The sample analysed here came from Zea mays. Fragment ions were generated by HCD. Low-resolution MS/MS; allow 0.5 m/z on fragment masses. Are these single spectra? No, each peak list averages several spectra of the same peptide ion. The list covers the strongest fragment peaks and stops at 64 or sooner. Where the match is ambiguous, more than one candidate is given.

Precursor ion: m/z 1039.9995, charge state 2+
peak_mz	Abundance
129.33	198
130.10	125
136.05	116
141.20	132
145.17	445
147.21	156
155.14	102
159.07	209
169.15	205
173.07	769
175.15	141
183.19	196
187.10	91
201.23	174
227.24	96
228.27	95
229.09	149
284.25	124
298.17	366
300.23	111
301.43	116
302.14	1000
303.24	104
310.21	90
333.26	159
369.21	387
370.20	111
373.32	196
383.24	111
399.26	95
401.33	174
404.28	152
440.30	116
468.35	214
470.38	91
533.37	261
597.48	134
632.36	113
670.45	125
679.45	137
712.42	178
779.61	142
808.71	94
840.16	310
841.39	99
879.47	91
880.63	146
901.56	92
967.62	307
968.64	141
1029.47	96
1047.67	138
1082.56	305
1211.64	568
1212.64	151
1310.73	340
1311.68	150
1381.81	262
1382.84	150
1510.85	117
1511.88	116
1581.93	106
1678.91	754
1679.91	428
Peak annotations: 145.17 a2; 147.21 y1; 155.14 b2-H2O; 159.07 W immonium; 173.07 b2; 284.25 b3-H2O; 302.14 b3; 333.26 y2; 373.32 a4; 383.24 b4-H2O; 401.33 b4; 404.28 y3; 470.38 a5; 533.37 y4; 597.48 y10-H2O(2+); 632.36 y5; 670.45 a7; 779.61 y6; 840.16 y15(2+); 880.63 y7; 967.62 y8; 968.64 y8 iso1; 1082.56 y9; 1211.64 y10; 1212.64 y10 iso1; 1310.73 y11; 1311.68 y11 iso1; 1381.81 y12; 1382.84 y12 iso1; 1510.85 y13; 1511.88 y13 iso1; 1581.93 y14; 1678.91 y15; 1679.91 y15 iso1
Likeliest peptide: TAEVPAEAVEDSTFVEAWK
Match confidence: 99%
Modified residues: none
Calculated mass: 2077.9844 Da
Order not fixed by the main ion series: T1-A2